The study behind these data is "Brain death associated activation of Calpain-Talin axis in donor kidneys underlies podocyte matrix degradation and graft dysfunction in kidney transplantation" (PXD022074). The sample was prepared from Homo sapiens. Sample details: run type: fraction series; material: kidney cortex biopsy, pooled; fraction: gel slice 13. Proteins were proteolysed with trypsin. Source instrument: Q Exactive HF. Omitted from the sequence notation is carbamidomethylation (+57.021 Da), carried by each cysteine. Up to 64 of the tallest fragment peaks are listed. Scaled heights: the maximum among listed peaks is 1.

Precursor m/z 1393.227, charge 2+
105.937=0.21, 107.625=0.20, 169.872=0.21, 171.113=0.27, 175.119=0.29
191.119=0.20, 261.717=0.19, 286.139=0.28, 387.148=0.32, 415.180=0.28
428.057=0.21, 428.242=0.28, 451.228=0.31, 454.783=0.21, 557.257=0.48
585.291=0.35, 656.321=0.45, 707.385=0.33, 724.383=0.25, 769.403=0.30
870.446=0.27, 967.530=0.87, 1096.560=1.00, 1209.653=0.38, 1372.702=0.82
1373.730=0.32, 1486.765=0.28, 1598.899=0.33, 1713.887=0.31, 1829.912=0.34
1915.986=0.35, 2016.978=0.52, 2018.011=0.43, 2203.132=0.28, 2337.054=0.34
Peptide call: AVVGEEALTSDDLLYLEFLQKFER
Posterior probability: 0.90
Runners-up: -
Modified residues: none
Formula: C127H197N29O41
Monoisotopic mass: 2784.4222 Da
Explained intensity: 64%
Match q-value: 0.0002
Protein: V-type proton ATPase subunit B, brain isoform (ATP6V1B2, P21281)
Matched peaks:
105.937=0.21 n/a, 107.625=0.20 n/a, 169.872=0.21 n/a, 171.113=0.27 b(2)+, 175.119=0.29 y(1)+
191.119=0.20 n/a, 261.717=0.19 n/a, 286.139=0.28 int VGE, 387.148=0.32 int GEEA, 415.180=0.28 int VGEE
428.057=0.21 n/a, 428.242=0.28 n/a, 451.228=0.31 y(3)+, 454.783=0.21 n/a, 557.257=0.48 n/a
585.291=0.35 b(6)+, 656.321=0.45 b(7)+, 707.385=0.33 y(5)+, 724.383=0.25 n/a, 769.403=0.30 b(8)+
870.446=0.27 b(9)+, 967.530=0.87 y(7)+, 1096.560=1.00 y(8)+, 1209.653=0.38 y(9)+, 1372.702=0.82 y(10)+
1373.730=0.32 n/a, 1486.765=0.28 n/a, 1598.899=0.33 y(12)+, 1713.887=0.31 y(13)+, 1829.912=0.34 n/a
1915.986=0.35 y(15)+, 2016.978=0.52 y(16)+, 2018.011=0.43 n/a, 2203.132=0.28 n/a, 2337.054=0.34 n/a